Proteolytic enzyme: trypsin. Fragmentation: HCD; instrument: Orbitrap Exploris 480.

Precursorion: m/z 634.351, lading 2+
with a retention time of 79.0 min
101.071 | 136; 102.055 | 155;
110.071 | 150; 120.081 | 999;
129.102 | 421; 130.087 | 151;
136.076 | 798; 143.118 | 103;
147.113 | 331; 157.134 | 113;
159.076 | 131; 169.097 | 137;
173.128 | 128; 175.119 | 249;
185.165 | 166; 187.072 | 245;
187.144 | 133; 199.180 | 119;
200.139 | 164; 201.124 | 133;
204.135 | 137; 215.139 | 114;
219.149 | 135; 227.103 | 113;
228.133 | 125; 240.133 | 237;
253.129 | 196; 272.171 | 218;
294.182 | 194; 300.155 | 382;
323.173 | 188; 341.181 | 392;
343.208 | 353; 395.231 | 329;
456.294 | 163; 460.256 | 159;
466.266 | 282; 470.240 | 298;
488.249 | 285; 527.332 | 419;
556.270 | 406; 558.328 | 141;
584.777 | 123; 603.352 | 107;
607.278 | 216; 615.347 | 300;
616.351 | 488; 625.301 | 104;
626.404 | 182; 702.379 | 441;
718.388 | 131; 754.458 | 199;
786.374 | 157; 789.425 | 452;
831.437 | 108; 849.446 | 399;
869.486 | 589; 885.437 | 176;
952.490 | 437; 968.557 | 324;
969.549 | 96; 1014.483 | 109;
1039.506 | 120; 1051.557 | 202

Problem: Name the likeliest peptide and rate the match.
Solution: GEIVDQVALPAR
Confidence: 99%

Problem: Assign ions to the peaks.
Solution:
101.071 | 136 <Q immonium>; 102.055 | 155 <E immonium>;
110.071 | 150 <unknown>; 120.081 | 999 <unknown>;
129.102 | 421 <unknown>; 130.087 | 151 <unknown>;
136.076 | 798 <unknown>; 143.118 | 103 <unknown>;
147.113 | 331 <unknown>; 157.134 | 113 <unknown>;
159.076 | 131 <a2>; 169.097 | 137 <unknown>;
173.128 | 128 <unknown>; 175.119 | 249 <y1>;
185.165 | 166 <unknown>; 187.072 | 245 <b2>;
187.144 | 133 <unknown>; 199.180 | 119 <unknown>;
200.139 | 164 <unknown>; 201.124 | 133 <unknown>;
204.135 | 137 <unknown>; 215.139 | 114 <unknown>;
219.149 | 135 <unknown>; 227.103 | 113 <unknown>;
228.133 | 125 <unknown>; 240.133 | 237 <unknown>;
253.129 | 196 <unknown>; 272.171 | 218 <unknown>;
294.182 | 194 <unknown>; 300.155 | 382 <b3>;
323.173 | 188 <unknown>; 341.181 | 392 <unknown>;
343.208 | 353 <y3>; 395.231 | 329 <unknown>;
456.294 | 163 <y4>; 460.256 | 159 <unknown>;
466.266 | 282 <unknown>; 470.240 | 298 <unknown>;
488.249 | 285 <unknown>; 527.332 | 419 <y5>;
556.270 | 406 <unknown>; 558.328 | 141 <unknown>;
584.777 | 123 <unknown>; 603.352 | 107 <unknown>;
607.278 | 216 <unknown>; 615.347 | 300 <unknown>;
616.351 | 488 <unknown>; 625.301 | 104 <unknown>;
626.404 | 182 <y6>; 702.379 | 441 <unknown>;
718.388 | 131 <unknown>; 754.458 | 199 <y7>;
786.374 | 157 <unknown>; 789.425 | 452 <unknown>;
831.437 | 108 <unknown>; 849.446 | 399 <unknown>;
869.486 | 589 <y8>; 885.437 | 176 <unknown>;
952.490 | 437 <unknown>; 968.557 | 324 <y9>;
969.549 | 96 <unknown>; 1014.483 | 109 <unknown>;
1039.506 | 120 <unknown>; 1051.557 | 202 <unknown>

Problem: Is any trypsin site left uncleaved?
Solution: Missed sites: 0.

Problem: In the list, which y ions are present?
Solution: y1, y3, y4, y5, y6, y7, y8 and y9.